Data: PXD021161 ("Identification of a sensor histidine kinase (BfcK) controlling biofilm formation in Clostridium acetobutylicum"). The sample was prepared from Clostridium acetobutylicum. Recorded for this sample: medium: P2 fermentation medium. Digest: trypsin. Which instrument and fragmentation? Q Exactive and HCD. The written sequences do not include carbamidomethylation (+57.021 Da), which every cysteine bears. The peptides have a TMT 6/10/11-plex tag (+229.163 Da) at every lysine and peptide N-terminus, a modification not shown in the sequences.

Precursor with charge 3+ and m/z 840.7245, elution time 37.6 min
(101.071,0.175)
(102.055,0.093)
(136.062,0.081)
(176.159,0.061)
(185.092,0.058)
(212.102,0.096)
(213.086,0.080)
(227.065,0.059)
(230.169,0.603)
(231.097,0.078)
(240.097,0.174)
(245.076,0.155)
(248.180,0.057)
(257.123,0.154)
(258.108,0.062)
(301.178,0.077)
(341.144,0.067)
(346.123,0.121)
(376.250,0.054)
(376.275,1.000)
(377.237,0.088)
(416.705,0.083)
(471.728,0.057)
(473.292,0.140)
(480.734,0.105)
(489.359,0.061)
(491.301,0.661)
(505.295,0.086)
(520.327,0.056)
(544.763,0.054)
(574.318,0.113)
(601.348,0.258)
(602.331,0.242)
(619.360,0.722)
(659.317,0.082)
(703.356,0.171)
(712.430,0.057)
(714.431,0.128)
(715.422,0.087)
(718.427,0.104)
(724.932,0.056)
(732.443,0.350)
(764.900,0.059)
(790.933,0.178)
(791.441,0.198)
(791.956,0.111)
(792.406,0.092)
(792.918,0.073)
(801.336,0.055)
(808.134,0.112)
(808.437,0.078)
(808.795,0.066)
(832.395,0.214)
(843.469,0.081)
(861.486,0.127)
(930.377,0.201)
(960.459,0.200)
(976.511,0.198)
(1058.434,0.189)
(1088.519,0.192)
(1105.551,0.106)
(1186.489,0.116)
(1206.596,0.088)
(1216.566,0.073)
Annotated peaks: 376.275 is y1+ +K, 491.301 is y2+ +D, 619.360 is y3+ +Q, 732.443 is y4+ +L, 861.486 is y5+ +E, 976.511 is y6+ +D, 1105.551 is y7+ +E, 1206.596 is y8+ +T, 377.237 is b1+ +F, 505.295 is b2+ +Q, 801.336 is b4+ +S(ph)E, 930.377 is b5+ +E, 1058.434 is b6+ +Q, 1186.489 is b7+ +Q, 473.292 is y2-H2O+, 601.348 is y3-H2O+, 602.331 is y3-NH3+, 301.178 is y3-H2O++, 714.431 is y4-H2O+, 715.422 is y4-NH3+, 843.469 is y5-H2O+, 544.763 is y7-NH3++, 659.317 is y9-NH3++, 574.318 is b3-H3PO4+, 703.356 is b4-H3PO4+, 832.395 is b5-H3PO4+, 960.459 is b6-H3PO4+, 1088.519 is b7-H3PO4+, 1216.566 is b8-H3PO4+, 213.086 is internal TE-H2O, 227.065 is internal ED-H2O, 231.097 is internal TE, 240.097 is internal EQ-H2O, 245.076 is internal ED, 257.123 is internal QQ, 258.108 is internal EQ, 346.123 is internal TED, 101.071 is imm Q, 102.055 is imm E, 230.169 is whole tag
ID: FQS(ph)EEQQQTEDELQDK (99%)
Modified residues: phosphorylation on S3; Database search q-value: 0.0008; Protein match: Beta-casein (CSN2, P02666); Residues: 48-63; Residues the ladder does not order: S3-E4